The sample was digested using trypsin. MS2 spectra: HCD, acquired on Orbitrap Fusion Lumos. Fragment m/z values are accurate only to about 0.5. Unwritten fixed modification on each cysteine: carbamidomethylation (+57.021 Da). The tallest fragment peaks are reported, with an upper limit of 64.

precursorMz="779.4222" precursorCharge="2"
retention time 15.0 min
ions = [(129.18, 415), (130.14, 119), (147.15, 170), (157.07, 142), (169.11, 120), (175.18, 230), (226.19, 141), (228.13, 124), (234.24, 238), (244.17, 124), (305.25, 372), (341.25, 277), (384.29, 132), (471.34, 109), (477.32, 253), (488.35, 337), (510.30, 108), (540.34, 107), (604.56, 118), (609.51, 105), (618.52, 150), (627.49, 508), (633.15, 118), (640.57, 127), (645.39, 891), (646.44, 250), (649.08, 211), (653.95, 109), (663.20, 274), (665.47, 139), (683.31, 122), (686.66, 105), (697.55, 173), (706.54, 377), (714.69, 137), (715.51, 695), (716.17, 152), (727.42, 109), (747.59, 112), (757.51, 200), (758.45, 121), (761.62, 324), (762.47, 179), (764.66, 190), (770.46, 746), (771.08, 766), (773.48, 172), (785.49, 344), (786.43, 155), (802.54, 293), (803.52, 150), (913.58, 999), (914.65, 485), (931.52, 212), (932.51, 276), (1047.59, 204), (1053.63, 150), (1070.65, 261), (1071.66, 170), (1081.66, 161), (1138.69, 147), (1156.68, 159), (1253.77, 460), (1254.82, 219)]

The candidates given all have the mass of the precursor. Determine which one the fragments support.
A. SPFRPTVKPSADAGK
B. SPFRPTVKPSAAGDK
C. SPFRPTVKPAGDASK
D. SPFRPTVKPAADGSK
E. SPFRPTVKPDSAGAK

The answer is C, SPFRPTVKPAGDASK.

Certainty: near certain
Matched peaks:
m/z 147.15: y1
m/z 234.24: y2
m/z 305.25: y3
m/z 477.32: y5
m/z 645.39: y7
m/z 773.48: y8
m/z 1070.65: y11
m/z 488.35: b4
m/z 785.49: b7
m/z 913.58: b8
m/z 1081.66: b10
m/z 1138.69: b11
m/z 1253.77: b12
m/z 627.49: b12 2+
m/z 706.54: b14 2+
m/z 129.18: y1-H2O
m/z 471.34: b4-NH3
m/z 157.07: a2
m/z 757.51: a7
m/z 1053.63: y11-NH3 or a10
m/z 770.46: precursor-H2O 2+
m/z 646.44: y7 isotope
m/z 786.43: b7 isotope
m/z 914.65: b8 isotope
m/z 1071.66: y11 isotope
m/z 1254.82: b12 isotope